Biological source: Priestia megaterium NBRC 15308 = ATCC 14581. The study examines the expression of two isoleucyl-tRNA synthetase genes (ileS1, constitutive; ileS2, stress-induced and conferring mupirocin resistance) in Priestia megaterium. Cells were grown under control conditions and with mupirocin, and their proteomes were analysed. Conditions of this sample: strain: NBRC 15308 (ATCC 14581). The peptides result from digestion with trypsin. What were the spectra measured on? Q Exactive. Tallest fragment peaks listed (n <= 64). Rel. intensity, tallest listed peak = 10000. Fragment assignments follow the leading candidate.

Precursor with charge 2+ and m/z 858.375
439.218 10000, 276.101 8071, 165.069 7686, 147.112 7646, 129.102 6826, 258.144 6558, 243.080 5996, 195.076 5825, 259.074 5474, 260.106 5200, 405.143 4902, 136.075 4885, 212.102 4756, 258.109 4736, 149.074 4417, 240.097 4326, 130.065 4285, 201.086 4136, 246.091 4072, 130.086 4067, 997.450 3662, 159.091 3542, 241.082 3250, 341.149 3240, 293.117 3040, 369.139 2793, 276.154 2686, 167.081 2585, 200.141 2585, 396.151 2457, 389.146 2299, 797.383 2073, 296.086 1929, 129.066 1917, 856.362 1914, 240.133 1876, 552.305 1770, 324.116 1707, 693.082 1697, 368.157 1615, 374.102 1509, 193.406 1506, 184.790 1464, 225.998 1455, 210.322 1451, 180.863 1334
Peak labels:
y3: 439.218
b2: 276.101
y1: 147.112
y1-18: 129.102
y2-18: 258.144
b2-17: 259.074
b3: 405.143
Imm-Y: 136.075
b2-64: 212.102
y1-17: 130.086
Imm-W: 159.091
y2: 276.154
y6: 797.383
y4: 552.305
Call: M(+15.99)QEQWAEMNIYEK
Confidence: very high, 98%
Formula: C74H110N18O25S2
Theoretical neutral mass: 1714.7331 Da
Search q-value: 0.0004